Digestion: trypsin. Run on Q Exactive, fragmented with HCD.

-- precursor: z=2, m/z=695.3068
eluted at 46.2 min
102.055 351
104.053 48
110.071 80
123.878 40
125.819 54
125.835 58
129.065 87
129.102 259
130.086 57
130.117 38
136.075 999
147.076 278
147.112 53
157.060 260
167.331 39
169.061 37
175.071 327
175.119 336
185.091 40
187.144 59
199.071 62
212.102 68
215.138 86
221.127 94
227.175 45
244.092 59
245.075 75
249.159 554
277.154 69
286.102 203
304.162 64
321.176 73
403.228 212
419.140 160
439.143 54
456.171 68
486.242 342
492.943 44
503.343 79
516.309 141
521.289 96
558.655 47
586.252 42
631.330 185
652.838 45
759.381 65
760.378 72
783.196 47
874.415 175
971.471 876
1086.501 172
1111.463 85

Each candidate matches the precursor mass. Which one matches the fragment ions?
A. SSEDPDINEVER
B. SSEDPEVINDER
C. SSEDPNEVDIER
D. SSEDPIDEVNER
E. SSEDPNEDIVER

E, peptide SSEDPNEDIVER.

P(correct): 0.99
Annotated peaks: {"immonium E": 102.06, "a2": 147.08, "b2-18": 157.06, "b2": 175.07, "y1": 175.12, "int(PN)": 212.10, "int(NE)": 244.09, "int(ED)": 245.08, "b3-18": 286.10, "y2": 304.16, "y3": 403.23, "b4": 419.14, "int(EDPN)": 456.17, "y8(2+)": 486.24, "y4": 516.31, "y5": 631.33, "y6": 760.38, "y7": 874.42, "y8": 971.47, "y9": 1086.50}